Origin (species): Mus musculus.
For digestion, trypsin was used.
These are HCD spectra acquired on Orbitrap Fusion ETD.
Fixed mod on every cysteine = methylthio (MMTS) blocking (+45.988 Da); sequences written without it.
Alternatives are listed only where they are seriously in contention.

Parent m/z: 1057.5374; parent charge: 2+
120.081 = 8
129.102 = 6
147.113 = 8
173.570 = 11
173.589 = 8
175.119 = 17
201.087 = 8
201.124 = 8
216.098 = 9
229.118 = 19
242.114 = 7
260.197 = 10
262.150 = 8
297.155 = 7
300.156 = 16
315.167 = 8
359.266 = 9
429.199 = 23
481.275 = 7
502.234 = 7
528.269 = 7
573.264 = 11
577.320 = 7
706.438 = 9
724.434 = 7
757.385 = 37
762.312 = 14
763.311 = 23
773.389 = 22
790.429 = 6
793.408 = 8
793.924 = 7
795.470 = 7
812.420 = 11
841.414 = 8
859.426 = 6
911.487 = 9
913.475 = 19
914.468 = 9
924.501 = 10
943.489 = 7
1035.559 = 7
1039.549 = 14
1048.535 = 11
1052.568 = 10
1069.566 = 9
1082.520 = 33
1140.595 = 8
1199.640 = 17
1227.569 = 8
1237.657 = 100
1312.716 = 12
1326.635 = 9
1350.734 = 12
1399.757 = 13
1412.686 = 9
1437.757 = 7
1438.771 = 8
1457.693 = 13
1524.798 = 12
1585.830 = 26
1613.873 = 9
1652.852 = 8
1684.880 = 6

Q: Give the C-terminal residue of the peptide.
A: R, that is, arginine.

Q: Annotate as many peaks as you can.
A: Imm-F = 120.08; y(1) = 175.12; b(2) = 216.10; b(3)-H2O = 297.16; b(3) = 315.17; int. PAGVGV = 481.28; b(5)-NH3 = 502.23; b(6)-NH3 = 573.26; y(6) = 757.39; b(9)-H2O = 859.43; y(8) = 913.48; p-H2O^2+ = 1048.54; y(10) = 1069.57; y(11) = 1140.60; y(12) = 1237.66; y(13) = 1350.73; y(14) = 1437.76; y(14) M+1 = 1438.77; y(15) = 1524.80; y(17) = 1652.85

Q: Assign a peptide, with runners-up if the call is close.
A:
1. QSVFGASSLPAGVGVPEQLDR 0.90
Looks chimeric with: VEAEVGESLFQEAHEVVLK (2+, m/z 1057.04): y(1) = 147.11; b(2) = 229.12; y(2) = 260.20; b(3) = 300.16; y(3) = 359.27; b(4) = 429.20; b(5) = 528.27; y(6) = 724.43; y(7) = 795.47; y(9) = 1052.57; y(10) = 1199.64; y(11) = 1312.72; y(12) = 1399.76; y(14) = 1585.83; y(15) = 1684.88